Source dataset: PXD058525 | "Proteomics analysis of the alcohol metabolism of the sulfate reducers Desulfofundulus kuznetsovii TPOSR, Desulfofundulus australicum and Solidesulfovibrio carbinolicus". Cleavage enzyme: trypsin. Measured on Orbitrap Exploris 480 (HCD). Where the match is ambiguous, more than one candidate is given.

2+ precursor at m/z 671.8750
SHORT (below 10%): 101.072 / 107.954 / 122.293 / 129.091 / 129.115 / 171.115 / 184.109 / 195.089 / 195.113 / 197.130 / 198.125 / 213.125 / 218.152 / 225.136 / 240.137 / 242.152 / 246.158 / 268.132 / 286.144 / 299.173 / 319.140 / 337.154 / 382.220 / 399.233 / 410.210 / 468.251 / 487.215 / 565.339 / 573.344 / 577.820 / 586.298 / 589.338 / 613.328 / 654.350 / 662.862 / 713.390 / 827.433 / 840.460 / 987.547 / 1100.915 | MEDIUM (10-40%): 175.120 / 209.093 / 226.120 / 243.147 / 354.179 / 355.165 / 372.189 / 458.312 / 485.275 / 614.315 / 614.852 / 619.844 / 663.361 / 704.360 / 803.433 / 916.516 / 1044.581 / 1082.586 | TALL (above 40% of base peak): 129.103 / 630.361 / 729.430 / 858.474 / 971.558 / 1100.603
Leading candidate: NKELEVGDVIAR
Reliability: high
Modifications: none; Molecular formula: C57H99N17O20; Theoretical neutral mass: 1341.7252 Da; Matched intensity: 67%; Protein: DNA 3'-5' helicase (C3Y92_16885, A0A4P6HNJ3); Observed mass: 1341.735 Da; Stretches of unproven order: V9-I10
Ion assignments: 129.115 is imm. R, 175.120 is y1, 225.136 is b2-H2O, 226.120 is b2-NH3, 243.147 is b2, 246.158 is y2, 268.132 is internal EVG-H2O, 286.144 is internal EVG, 354.179 is b3-H2O, 355.165 is b3-NH3, 372.189 is b3, 458.312 is y4, 468.251 is b4-NH3, 485.275 is b4, 573.344 is y5, 614.315 is b5, 614.852 is y11^2, 630.361 is y6, 663.361 is precursor-NH3^2, 713.390 is b6, 729.430 is y7, 840.460 is y8-H2O, 858.474 is y8, 971.558 is y9, 1082.586 is y10-H2O, 1100.603 is y10